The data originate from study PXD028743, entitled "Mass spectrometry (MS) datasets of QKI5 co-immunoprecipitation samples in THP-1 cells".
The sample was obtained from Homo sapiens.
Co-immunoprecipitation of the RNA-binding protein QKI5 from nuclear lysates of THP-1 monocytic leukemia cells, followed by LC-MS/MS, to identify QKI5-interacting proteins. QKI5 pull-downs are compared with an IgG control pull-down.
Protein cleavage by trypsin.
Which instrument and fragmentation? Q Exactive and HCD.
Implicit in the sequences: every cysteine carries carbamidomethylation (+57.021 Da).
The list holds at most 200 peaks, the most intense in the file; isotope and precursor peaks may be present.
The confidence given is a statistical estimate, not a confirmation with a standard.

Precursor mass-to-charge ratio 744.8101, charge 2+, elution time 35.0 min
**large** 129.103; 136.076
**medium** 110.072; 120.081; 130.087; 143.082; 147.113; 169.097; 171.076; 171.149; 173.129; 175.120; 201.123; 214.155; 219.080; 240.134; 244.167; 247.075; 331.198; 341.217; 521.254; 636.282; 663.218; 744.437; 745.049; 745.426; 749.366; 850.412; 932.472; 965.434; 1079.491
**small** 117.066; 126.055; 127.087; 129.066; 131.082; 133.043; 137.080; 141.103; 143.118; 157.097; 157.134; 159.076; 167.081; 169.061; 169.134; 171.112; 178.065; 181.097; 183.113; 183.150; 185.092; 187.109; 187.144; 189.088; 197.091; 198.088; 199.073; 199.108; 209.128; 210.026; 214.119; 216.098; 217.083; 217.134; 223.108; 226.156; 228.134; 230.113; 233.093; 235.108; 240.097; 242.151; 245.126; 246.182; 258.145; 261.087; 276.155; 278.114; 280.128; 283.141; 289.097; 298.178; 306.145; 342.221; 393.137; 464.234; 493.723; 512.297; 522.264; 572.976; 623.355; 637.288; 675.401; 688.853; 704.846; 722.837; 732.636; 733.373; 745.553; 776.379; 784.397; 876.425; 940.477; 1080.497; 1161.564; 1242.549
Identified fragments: 129.10 -> y1-H2O, 130.09 -> y1-NH3, 136.08 -> imm(Y), 137.08 -> imm(Y) iso1, 147.11 -> y1, 219.08 -> a2, 247.08 -> b2, 258.15 -> y2-H2O, 276.16 -> y2, 393.14 -> YND internal, 464.23 -> y4, 521.25 -> y5, 636.28 -> y6, 637.29 -> y6 iso1, 749.37 -> y7, 850.41 -> y8, 965.43 -> y9, 1079.49 -> y10, 1080.50 -> y10 iso1, 1242.55 -> y11
Proposed peptide: DMYNDTLN[Deamidated]GSTEK (confidence 0.99)
PTMs: deamidation on N8; Chemical formula: C60H93N15O27S; Calculated mass: 1487.6086 Da; Precursor mass error: -2.0 ppm; Intensity explained: 40%; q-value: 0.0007; From protein: KH domain-containing RNA-binding protein QKI (QKI, Q96PU8); Residues: 55-67; Protein's organism: Homo sapiens; Neutral mass: 1487.606 Da